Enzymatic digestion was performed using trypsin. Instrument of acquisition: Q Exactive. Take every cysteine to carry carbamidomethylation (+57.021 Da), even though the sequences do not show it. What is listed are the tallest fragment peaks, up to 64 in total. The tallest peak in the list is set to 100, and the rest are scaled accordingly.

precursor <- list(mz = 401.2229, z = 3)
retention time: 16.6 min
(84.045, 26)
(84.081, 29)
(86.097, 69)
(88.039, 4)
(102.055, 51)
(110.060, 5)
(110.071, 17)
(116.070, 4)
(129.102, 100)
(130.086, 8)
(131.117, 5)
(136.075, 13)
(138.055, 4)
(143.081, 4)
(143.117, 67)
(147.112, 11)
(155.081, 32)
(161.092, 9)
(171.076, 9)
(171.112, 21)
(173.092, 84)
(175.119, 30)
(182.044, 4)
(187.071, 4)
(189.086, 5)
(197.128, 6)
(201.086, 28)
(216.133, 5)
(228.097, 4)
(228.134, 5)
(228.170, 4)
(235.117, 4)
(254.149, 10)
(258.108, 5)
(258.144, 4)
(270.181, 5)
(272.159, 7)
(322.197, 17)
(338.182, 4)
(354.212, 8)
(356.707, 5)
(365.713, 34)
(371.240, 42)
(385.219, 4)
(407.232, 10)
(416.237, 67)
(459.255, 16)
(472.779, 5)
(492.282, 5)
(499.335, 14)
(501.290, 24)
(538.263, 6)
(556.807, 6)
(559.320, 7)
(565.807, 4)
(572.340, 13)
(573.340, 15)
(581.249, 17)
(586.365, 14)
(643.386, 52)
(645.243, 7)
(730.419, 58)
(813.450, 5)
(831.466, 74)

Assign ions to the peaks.
175.12  y1
371.24  y3
499.34  y4
586.37  y5
643.39  y6
322.20  y6++
730.42  y7
365.71  y7++
831.47  y8
416.24  y8++
472.78  y9++
501.29  y10++
565.81  y11++
201.09  b2
258.11  b3
354.21  y3-NH3
356.71  y7-H2O++
813.45  y8-H2O
407.23  y8-H2O++
492.28  y10-H2O++
556.81  y11-H2O++
173.09  a2
143.12  internal GI-CO
161.09  internal TS-CO
171.08  internal TS-H2O
171.11  internal GI
187.07  internal EG
189.09  internal TS
197.13  internal PV
216.13  internal SK
254.15  internal GIT-H2O
272.16  internal GIT
84.05  imm E-H2O
84.08  imm K-NH3
86.10  imm L/I
102.06  imm E

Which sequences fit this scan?
AEGITSGSKPVR, 0.99

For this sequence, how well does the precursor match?
The computed m/z is 401.2227; the error is therefore +0.5 ppm.

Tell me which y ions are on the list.
y1, y3, y4, y5, y6, y7, y8, y9, y10 and y11.

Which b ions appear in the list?
b2 and b3.